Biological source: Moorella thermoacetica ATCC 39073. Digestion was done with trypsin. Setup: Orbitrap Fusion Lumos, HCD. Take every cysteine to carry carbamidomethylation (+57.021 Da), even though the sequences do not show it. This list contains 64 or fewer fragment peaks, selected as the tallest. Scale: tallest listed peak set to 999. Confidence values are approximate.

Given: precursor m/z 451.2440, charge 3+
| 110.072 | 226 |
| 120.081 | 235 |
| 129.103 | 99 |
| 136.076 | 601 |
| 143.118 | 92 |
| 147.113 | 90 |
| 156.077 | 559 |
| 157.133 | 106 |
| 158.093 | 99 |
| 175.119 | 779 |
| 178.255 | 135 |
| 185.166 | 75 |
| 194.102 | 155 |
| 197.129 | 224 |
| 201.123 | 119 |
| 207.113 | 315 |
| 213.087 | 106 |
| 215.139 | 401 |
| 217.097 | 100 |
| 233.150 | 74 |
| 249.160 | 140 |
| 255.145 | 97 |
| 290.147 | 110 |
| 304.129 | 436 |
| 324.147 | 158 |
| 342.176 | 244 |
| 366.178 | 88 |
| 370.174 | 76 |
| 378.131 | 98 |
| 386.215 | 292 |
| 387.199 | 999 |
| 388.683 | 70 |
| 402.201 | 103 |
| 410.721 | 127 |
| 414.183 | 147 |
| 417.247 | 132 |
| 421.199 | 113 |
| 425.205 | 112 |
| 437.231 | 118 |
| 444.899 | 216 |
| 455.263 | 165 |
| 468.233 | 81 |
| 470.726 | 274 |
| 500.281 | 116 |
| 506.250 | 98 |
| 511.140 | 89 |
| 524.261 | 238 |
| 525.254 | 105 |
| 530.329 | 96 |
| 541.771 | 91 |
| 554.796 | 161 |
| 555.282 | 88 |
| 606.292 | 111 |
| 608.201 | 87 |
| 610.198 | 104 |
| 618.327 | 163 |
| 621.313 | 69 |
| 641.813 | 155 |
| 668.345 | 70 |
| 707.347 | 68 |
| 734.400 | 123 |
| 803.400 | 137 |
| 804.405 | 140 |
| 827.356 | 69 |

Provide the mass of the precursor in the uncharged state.
It is 1350.710 Da, since (m/z − 1.00728) × 3 gives that value.

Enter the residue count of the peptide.
A total of 11 residues.

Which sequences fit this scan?
WHLSPLYISVH [very high]

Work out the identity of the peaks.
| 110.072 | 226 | imm H
| 120.081 | 235 | ?
| 129.103 | 99 | ?
| 136.076 | 601 | imm Y
| 143.118 | 92 | ?
| 147.113 | 90 | ?
| 156.077 | 559 | y1
| 157.133 | 106 | ?
| 158.093 | 99 | ?
| 175.119 | 779 | ?
| 178.255 | 135 | ?
| 185.166 | 75 | ?
| 194.102 | 155 | ?
| 197.129 | 224 | ?
| 201.123 | 119 | ?
| 207.113 | 315 | ?
| 213.087 | 106 | ?
| 215.139 | 401 | ?
| 217.097 | 100 | ?
| 233.150 | 74 | ?
| 249.160 | 140 | ?
| 255.145 | 97 | y2
| 290.147 | 110 | ?
| 304.129 | 436 | ?
| 324.147 | 158 | b2
| 342.176 | 244 | y3
| 366.178 | 88 | ?
| 370.174 | 76 | ?
| 378.131 | 98 | ?
| 386.215 | 292 | ?
| 387.199 | 999 | ?
| 388.683 | 70 | ?
| 402.201 | 103 | ?
| 410.721 | 127 | ?
| 414.183 | 147 | ?
| 417.247 | 132 | ?
| 421.199 | 113 | ?
| 425.205 | 112 | ?
| 437.231 | 118 | b3
| 444.899 | 216 | ?
| 455.263 | 165 | y4
| 468.233 | 81 | ?
| 470.726 | 274 | ?
| 500.281 | 116 | ?
| 506.250 | 98 | b4-H2O
| 511.140 | 89 | ?
| 524.261 | 238 | b4
| 525.254 | 105 | ?
| 530.329 | 96 | ?
| 541.771 | 91 | ?
| 554.796 | 161 | ?
| 555.282 | 88 | ?
| 606.292 | 111 | ?
| 608.201 | 87 | ?
| 610.198 | 104 | ?
| 618.327 | 163 | y5
| 621.313 | 69 | b5
| 641.813 | 155 | ?
| 668.345 | 70 | ?
| 707.347 | 68 | ?
| 734.400 | 123 | b6
| 803.400 | 137 | ?
| 804.405 | 140 | ?
| 827.356 | 69 | ?

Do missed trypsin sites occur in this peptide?
None were missed.